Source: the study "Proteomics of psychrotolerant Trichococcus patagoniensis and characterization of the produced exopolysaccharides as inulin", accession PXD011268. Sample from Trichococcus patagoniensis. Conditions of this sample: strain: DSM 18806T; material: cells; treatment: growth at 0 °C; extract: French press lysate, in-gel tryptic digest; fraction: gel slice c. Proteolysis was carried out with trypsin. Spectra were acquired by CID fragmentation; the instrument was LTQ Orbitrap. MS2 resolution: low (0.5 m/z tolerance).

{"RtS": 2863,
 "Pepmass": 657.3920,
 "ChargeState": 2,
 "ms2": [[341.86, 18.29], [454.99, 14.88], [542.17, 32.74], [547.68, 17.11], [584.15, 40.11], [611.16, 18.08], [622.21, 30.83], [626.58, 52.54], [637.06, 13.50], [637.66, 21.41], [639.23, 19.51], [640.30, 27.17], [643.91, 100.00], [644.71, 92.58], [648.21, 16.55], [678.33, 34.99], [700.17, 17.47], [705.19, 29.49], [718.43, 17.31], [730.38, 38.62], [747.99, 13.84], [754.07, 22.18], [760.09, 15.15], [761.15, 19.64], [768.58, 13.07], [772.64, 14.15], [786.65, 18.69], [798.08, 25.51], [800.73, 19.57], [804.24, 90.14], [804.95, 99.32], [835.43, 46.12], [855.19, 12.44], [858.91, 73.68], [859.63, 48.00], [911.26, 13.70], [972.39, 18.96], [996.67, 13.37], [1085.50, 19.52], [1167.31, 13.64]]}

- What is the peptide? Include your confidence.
  DILLEGLTAAGLK
Reliability: secure

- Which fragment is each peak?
  y(9) (859.63), b(5) (584.15), y(8) (730.38), b(7) (754.07), y(11) (1085.50), y(10) (972.39), b(3) (341.86), parent-H2O^2+ (648.21), b(4) (454.99), b(12) (1167.31), b(8) (855.19)

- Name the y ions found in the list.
  y8, y9, y10 and y11.

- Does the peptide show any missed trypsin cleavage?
  Zero missed sites.

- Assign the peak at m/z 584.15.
  m/z 584.15: b(5), the first 5 residues (DILLE), charge 1+.